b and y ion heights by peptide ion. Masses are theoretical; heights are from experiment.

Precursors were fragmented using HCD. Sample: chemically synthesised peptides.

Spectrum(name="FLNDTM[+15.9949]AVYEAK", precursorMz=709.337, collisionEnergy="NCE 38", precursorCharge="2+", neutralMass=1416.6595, ms2=[
    (147.113, 325, "y1+"),
    (218.150, 872, "y2+"),
    (261.160, 406, "b2+"),
    (347.193, 267, "y3+"),
    (375.203, 54, "b3+"),
    (490.230, 47, "b4+"),
    (510.256, 1000, "y4+"),
    (609.324, 303, "y5+"),
    (680.361, 330, "y6+"),
    (809.350, 25, "b7+"),
    (827.397, 114, "y7+"),
    (928.444, 93, "y8+"),
    (1043.471, 48, "y9+"),
    (1157.514, 75, "y10+")
])

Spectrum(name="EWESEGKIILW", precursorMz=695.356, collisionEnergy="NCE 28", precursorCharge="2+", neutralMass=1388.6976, ms2=[
    (205.097, 1000, "y1+"),
    (316.129, 220, "b2+"),
    (318.181, 712, "y2+"),
    (431.265, 17, "y3+"),
    (445.172, 63, "b3+"),
    (480.227, 19, "b8++"),
    (532.204, 11, "b4+"),
    (536.769, 14, "b9++"),
    (661.246, 37, "b5+"),
    (672.444, 24, "y5+"),
    (718.268, 17, "b6+"),
    (729.466, 172, "y6+"),
    (846.363, 82, "b7+"),
    (858.508, 62, "y7+"),
    (945.540, 212, "y8+"),
    (959.447, 270, "b8+"),
    (1072.531, 313, "b9+"),
    (1074.583, 165, "y9+"),
    (1185.615, 119, "b10+")
])

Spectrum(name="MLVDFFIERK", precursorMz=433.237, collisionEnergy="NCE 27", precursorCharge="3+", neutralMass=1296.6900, ms2=[
    (147.113, 250, "y1+"),
    (245.132, 197, "b2+"),
    (303.214, 151, "y2+"),
    (420.242, 546, "y6++"),
    (432.257, 312, "y3+"),
    (477.756, 543, "y7++"),
    (527.290, 1000, "y8++"),
    (545.341, 578, "y4+"),
    (583.832, 751, "y9++"),
    (692.409, 386, "y5+"),
    (839.477, 223, "y6+"),
    (954.504, 454, "y7+")
])

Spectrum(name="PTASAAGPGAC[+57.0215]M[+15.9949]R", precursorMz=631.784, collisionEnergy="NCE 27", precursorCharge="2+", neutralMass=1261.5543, ms2=[
    (175.119, 24, "y1+"),
    (199.108, 245, "b2+"),
    (270.145, 173, "b3+"),
    (322.154, 26, "y2+"),
    (354.152, 23, "y6++"),
    (357.177, 182, "b4+"),
    (382.663, 19, "y7++"),
    (418.181, 28, "y8++"),
    (428.214, 208, "b5+"),
    (453.700, 15, "y9++"),
    (482.185, 67, "y3+"),
    (497.216, 27, "y10++"),
    (499.251, 349, "b6+"),
    (532.734, 73, "y11++"),
    (553.222, 39, "y4+"),
    (556.273, 133, "b7+"),
    (583.258, 65, "y12++"),
    (610.244, 32, "y5+"),
    (707.296, 610, "y6+"),
    (710.347, 17, "b9+"),
    (764.318, 1000, "y7+"),
    (781.384, 37, "b10+"),
    (835.355, 741, "y8+"),
    (906.392, 305, "y9+"),
    (941.415, 6, "b11+"),
    (993.424, 339, "y10+"),
    (1064.461, 384, "y11+"),
    (1088.450, 7, "b12+"),
    (1165.509, 128, "y12+")
])

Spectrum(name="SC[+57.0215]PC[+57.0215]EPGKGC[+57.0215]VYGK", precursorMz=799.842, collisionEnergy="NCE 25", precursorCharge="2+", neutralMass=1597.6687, ms2=[
    (204.134, 38, "y2+"),
    (248.070, 137, "b2+"),
    (367.198, 55, "y3+"),
    (466.266, 11, "y4+"),
    (505.153, 12, "b4+"),
    (634.196, 72, "b5+"),
    (676.310, 1000, "y12++"),
    (683.318, 45, "y6+"),
    (726.789, 11, "b13++"),
    (756.326, 48, "y13++"),
    (965.487, 245, "y9+"),
    (1094.530, 35, "y10+"),
    (1232.486, 31, "b11+"),
    (1351.613, 162, "y12+"),
    (1395.549, 32, "b12+")
])

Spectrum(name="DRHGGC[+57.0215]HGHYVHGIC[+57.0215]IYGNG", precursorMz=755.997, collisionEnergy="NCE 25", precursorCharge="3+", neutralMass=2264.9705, ms2=[
    (190.082, 211, "y2+"),
    (247.104, 110, "y3+"),
    (410.167, 331, "y4+"),
    (439.178, 108, "b8++"),
    (507.707, 144, "b9++"),
    (638.773, 253, "b11++"),
    (707.302, 267, "b12++"),
    (735.813, 148, "b13++"),
    (792.355, 685, "b14++"),
    (792.362, 685, "y14++"),
    (872.371, 396, "b15++"),
    (872.378, 396, "y15++"),
    (928.913, 1000, "b16++"),
    (929.399, 837, "y17++"),
    (1010.444, 413, "b17++"),
    (1038.955, 421, "b18++")
])

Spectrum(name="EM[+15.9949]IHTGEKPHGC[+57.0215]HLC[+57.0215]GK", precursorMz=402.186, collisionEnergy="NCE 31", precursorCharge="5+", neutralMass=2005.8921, ms2=[
    (147.113, 327, "y1+"),
    (204.134, 404, "y2+"),
    (307.658, 104, "y5++"),
    (355.829, 135, "y9+++"),
    (364.165, 1000, "y3+"),
    (416.184, 385, "y7++"),
    (460.548, 463, "y12+++"),
    (477.249, 488, "y4+"),
    (484.713, 523, "y8++"),
    (494.231, 582, "y13+++"),
    (533.240, 537, "y9++"),
    (539.917, 166, "y14+++"),
    (597.287, 165, "y10++"),
    (614.308, 197, "y5+"),
    (690.319, 160, "y12++"),
    (831.360, 247, "y7+")
])

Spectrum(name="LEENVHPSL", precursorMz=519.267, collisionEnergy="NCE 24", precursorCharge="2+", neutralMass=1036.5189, ms2=[
    (110.071, 5, "imm(H)"),
    (132.102, 14, "y1+"),
    (219.134, 18, "y2+"),
    (243.134, 927, "b2+"),
    (316.187, 254, "y3+"),
    (333.682, 3, "y6++"),
    (361.677, 4, "b6++"),
    (372.177, 80, "b3+"),
    (398.203, 17, "y7++"),
    (410.203, 4, "b7++"),
    (453.246, 185, "y4+"),
    (453.719, 91, "b8++"),
    (462.725, 64, "y8++"),
    (486.219, 36, "b4+"),
    (552.314, 58, "y5+"),
    (585.288, 65, "b5+"),
    (666.357, 169, "y6+"),
    (722.347, 132, "b6+"),
    (795.400, 1000, "y7+"),
    (819.400, 4, "b7+"),
    (906.432, 47, "b8+"),
    (924.442, 285, "y8+")
])

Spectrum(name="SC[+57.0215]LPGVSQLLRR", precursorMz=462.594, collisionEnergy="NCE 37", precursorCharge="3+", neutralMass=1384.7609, ms2=[
    (175.119, 594, "y1+"),
    (248.070, 302, "b2+"),
    (464.788, 140, "y8++"),
    (513.314, 1000, "y9++"),
    (569.856, 189, "y10++"),
    (614.297, 936, "b6+")
])

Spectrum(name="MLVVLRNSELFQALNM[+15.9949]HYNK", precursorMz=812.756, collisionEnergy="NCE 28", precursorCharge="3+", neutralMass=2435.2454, ms2=[
    (147.113, 202, "y1+"),
    (245.132, 723, "b2+"),
    (261.156, 467, "y2+"),
    (344.200, 421, "b3+"),
    (411.682, 124, "y6++"),
    (424.219, 278, "y3+"),
    (468.224, 212, "y7++"),
    (503.742, 173, "y8++"),
    (521.789, 400, "b9++"),
    (561.278, 202, "y4+"),
    (567.772, 274, "y9++"),
    (578.331, 236, "b10++"),
    (641.306, 287, "y10++"),
    (651.866, 143, "b11++"),
    (708.313, 250, "y5+"),
    (712.454, 96, "b6+"),
    (715.895, 247, "b12++"),
    (751.413, 418, "b13++"),
    (822.356, 557, "y6+"),
    (913.529, 90, "b8+"),
    (935.440, 539, "y7+"),
    (938.495, 152, "b16++"),
    (997.499, 207, "y16++"),
    (1006.477, 729, "y8+"),
    (1007.024, 125, "b17++"),
    (1042.571, 759, "b9+"),
    (1047.033, 270, "y17++"),
    (1088.556, 402, "b18++"),
    (1096.568, 507, "y18++"),
    (1134.536, 374, "y9+"),
    (1153.110, 148, "y19++"),
    (1155.655, 1000, "b10+"),
    (1281.604, 167, "y10+"),
    (1302.724, 480, "b11+"),
    (1430.782, 98, "b12+")
])